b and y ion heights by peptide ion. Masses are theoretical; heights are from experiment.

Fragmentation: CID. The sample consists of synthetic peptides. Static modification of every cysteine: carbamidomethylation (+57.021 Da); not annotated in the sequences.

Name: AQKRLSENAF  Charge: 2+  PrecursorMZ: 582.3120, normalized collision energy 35
499.77/100 = b9^2+, 482.76/49 = y8^2+, 464.25/32 = b8^2+,
813.46/23 = b7, 836.43/14 = y7, 964.52/13 = y8,
484.30/11 = b4, 597.38/11 = b5, 684.42/10 = b6,
200.10/9 = b2, 927.50/9 = b8, 546.79/7 = y9^2+,
237.12/5 = y2, 351.17/4 = y3, 407.23/4 = b7^2+,
418.72/3 = y7^2+, 480.21/3 = y4, 567.24/3 = y5,
680.33/3 = y6, 998.54/3 = b9, 166.09/2 = y1,
342.71/1 = b6^2+

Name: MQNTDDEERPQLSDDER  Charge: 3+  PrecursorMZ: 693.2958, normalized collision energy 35
909.89/100 = y15^2+, 852.87/20 = y14^2+, 802.35/14 = y13^2+,
887.86/13 = b15^2+, 304.16/10 = y2, 744.83/9 = y12^2+,
622.80/7 = y10^2+, 260.11/6 = b2, 973.92/6 = y16^2+,
558.28/5 = y9^2+, 419.19/2 = y3, 480.23/2 = y8^2+,
590.22/2 = b5, 672.78/2 = b11^2+, 959.44/2 = y8,
1119.44/2 = b9, 374.15/1 = b3, 475.20/1 = b4,
560.22/1 = b9^2+, 621.25/1 = y5, 687.32/1 = y11^2+,
729.32/1 = b12^2+, 834.29/1 = b7

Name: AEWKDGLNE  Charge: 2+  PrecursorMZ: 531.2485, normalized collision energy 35
861.41/100 = y7, 201.09/33 = b2, 675.33/24 = y6,
431.21/23 = y7^2+, 800.39/19 = b7, 914.44/18 = b8,
387.17/13 = b3, 495.73/12 = y8^2+, 262.10/11 = y2,
432.21/9 = y4, 457.72/9 = b8^2+, 515.26/7 = b4,
547.24/7 = y5, 315.65/4 = b5^2+, 630.29/4 = b5,
375.19/3 = y3, 687.31/3 = b6, 400.70/1 = b7^2+

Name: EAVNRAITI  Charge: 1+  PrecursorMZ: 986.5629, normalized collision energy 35
857.52/100 = y8, 855.47/52 = b8, 570.30/29 = b5,
754.42/15 = b7, 641.34/10 = b6, 573.37/8 = y5,
687.41/5 = y6, 786.48/5 = y7, 414.20/2 = b4

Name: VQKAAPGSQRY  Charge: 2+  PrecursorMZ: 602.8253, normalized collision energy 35
707.35/100 = y6, 489.26/69 = y9^2+, 849.42/54 = y8,
778.38/47 = y7, 498.30/38 = b5, 427.27/26 = b4,
977.52/25 = y9, 228.13/15 = b2, 356.23/9 = b3,
553.27/9 = y4, 512.29/6 = b10^2+, 610.29/3 = y5,
338.18/2 = y2, 370.21/1 = b8^2+, 466.24/1 = y3

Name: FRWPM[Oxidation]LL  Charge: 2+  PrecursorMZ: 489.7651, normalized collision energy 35
424.22/100 = b6^2+, 734.34/43 = b5, 392.22/30 = y3,
847.43/26 = b6, 245.19/24 = y2, 304.18/21 = b2,
367.68/21 = b5^2+, 675.35/21 = y5, 416.23/4 = y6^2+,
587.31/3 = b4, 294.16/2 = b4^2+, 831.45/2 = y6

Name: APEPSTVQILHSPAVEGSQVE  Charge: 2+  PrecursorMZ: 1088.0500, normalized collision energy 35
1014.52/100 = b20^2+, 964.99/66 = b19^2+, 939.48/54 = y18^2+,
1260.66/42 = b12, 1527.82/42 = b15, 1173.63/38 = b11,
915.44/34 = y9, 1139.53/25 = y11, 1002.47/21 = y10,
1252.62/21 = y12, 1656.86/20 = b16, 857.44/15 = b17^2+,
1428.75/15 = b14, 648.28/14 = y6, 1004.01/14 = y19^2+,
923.48/13 = b9, 1036.57/13 = b10, 1365.70/10 = y13,
1493.76/9 = y14, 747.35/8 = y7, 810.40/7 = b8,
900.96/7 = b18^2+, 682.34/6 = b7, 828.93/6 = b16^2+,
764.41/5 = b15^2+, 1052.53/5 = y20^2+, 1592.83/5 = y15,
1800.91/5 = b18, 519.24/4 = y5, 626.81/4 = y12^2+,
1357.71/4 = b13, 1713.88/4 = b17, 1877.96/4 = y18,
847.44/3 = y16^2+, 482.22/2 = b5, 583.27/2 = b6,
630.83/2 = b12^2+, 679.36/2 = b13^2+, 683.35/2 = y13^2+,
714.88/2 = b14^2+, 818.39/2 = y8, 1693.88/2 = y16,
375.19/1 = y3, 462.22/1 = y4, 1780.91/1 = y17

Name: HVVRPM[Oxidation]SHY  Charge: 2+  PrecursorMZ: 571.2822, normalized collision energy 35
480.75/100 = b8^2+, 905.43/66 = y7, 237.13/48 = b2,
492.30/21 = b4, 502.75/19 = y8^2+, 553.21/14 = y4,
806.36/14 = y6, 650.26/13 = y5, 1004.50/10 = y8,
319.14/8 = y2, 823.42/8 = b7, 736.39/6 = b6,
336.20/4 = b3, 406.17/3 = y3, 589.36/2 = b5,
960.48/2 = b8, 412.22/1 = b7^2+

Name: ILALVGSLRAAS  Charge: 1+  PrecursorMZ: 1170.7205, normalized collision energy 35
1065.68/100 = b11, 923.60/87 = b9, 994.64/20 = b10,
873.52/11 = y9, 661.36/9 = y7, 517.31/8 = y5,
654.42/7 = b7, 944.55/7 = y10, 411.30/6 = b4,
510.36/6 = b5, 567.39/6 = b6, 760.43/6 = y8,
767.50/6 = b8, 604.34/4 = y6, 1057.64/4 = y11,
404.23/3 = y4